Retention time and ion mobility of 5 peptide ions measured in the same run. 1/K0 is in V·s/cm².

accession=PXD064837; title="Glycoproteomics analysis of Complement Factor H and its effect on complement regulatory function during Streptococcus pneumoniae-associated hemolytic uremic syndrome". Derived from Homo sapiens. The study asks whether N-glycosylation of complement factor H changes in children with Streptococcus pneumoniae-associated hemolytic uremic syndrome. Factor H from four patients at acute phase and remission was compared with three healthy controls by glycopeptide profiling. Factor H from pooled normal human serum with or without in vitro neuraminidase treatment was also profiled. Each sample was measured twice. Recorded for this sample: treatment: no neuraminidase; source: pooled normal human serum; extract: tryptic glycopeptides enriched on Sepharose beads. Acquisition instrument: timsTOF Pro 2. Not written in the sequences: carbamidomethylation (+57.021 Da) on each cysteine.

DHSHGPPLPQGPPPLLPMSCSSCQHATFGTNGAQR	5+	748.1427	14.7	0.896
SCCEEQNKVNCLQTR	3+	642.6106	6.9	0.857
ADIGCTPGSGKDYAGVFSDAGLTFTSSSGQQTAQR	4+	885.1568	15.5	1.051
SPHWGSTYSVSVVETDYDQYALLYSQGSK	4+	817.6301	17.6	0.999
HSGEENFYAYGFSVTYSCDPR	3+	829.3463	15.0	0.923